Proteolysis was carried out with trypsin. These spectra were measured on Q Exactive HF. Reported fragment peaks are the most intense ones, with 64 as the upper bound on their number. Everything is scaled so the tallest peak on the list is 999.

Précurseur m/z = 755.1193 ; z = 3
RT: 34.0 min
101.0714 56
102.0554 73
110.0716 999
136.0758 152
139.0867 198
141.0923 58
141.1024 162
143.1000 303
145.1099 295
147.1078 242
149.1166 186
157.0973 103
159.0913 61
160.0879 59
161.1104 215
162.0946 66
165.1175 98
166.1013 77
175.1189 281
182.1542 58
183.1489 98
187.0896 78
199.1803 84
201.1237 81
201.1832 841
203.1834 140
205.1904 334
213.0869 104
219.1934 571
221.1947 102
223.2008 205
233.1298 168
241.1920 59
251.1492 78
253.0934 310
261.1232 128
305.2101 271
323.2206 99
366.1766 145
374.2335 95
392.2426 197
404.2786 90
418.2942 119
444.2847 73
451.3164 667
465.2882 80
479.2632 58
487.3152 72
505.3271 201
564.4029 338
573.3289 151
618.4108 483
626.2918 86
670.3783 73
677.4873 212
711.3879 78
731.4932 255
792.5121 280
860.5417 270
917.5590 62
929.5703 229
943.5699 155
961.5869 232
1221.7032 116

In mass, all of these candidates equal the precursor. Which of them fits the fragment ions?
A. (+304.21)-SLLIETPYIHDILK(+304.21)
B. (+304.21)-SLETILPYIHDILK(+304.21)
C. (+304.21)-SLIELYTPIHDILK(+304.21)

Choose A, (+304.21)-SLLIETPYIHDILK(+304.21). Matched fragment ions of the b and y series: 13 for A, 10 for B and 11 for C.

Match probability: 0.99
Assigned peaks:
102.06 Imm-E
110.07 Imm-H
136.08 Imm-Y
233.13 int PY-CO
251.15 int IH
253.09 int HD
261.12 int PY
305.21 whole tag
366.18 int IHD
392.24 b1
451.32 y1
465.29 y5 2+
479.26 int IHDI
487.32 b2-H2O
505.33 b2
564.40 y2
618.41 b3
626.29 int PYIHD
677.49 y3
731.49 b4
792.51 y4
860.54 b5
929.57 y5
943.57 b6-H2O
961.59 b6
1221.70 b8